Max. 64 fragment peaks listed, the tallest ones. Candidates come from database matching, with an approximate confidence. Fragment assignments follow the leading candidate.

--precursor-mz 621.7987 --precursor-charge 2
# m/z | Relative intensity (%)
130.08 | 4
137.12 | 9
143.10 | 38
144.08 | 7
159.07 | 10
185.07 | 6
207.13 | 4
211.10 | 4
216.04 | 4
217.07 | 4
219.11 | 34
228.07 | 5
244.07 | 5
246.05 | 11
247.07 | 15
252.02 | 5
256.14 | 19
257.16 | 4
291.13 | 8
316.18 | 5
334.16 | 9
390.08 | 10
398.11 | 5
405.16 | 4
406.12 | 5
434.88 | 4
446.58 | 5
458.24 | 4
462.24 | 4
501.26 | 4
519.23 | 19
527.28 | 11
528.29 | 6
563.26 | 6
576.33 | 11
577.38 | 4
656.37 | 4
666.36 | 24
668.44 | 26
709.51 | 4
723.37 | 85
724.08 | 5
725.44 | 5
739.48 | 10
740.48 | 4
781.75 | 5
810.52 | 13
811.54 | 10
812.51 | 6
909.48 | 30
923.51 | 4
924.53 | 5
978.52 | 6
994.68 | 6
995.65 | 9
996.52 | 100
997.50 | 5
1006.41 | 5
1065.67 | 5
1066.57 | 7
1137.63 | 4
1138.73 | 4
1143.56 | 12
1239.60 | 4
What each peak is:
m/z 159.07: immonium W
m/z 185.07: y1
m/z 219.11: a2
m/z 247.07: b2
m/z 316.18: b3-H2O
m/z 334.16: b3
m/z 405.16: y3
m/z 462.24: y4
m/z 501.26: y5-H2O
m/z 519.23: y5
m/z 666.36: y6
m/z 723.37: y7
m/z 810.52: a8
m/z 909.48: y8
m/z 978.52: y9-H2O
m/z 996.52: y9
m/z 997.50: y9+i
m/z 1143.56: y10
ID: VFSWGFGGYGR(+10)
Confidence: 0.99
Mods: a heavy SILAC label on R11; Elemental formula: C54[13C]6H77N11[15N]4O14; Theoretical neutral mass: 1241.5857 Da; Mass error: -2.3 ppm; Bonds covered: 9 of 10; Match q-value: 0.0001; Protein match: Protein RCC2 (RCC2, Q9P258); Residues: 351-361; Neutral mass: 1241.583 Da

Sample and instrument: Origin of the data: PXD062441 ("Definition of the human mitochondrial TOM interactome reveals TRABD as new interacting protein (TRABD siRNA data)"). Taxon: Homo sapiens. Sample conditions: strain: HEK293 Flp-In T-REx; material: whole cell lysate; medium: SILAC DMEM high glucose with 10% dialyzed FBS; time: 72 h after siRNA transfection; silac mix: TRABD siRNA versus non-targeting siRNA. Protease: trypsin. Fragmentation was carried out by HCD, with Orbitrap Ascend as the instrument. Fragment masses are of low resolution, good to about 0.5 m/z.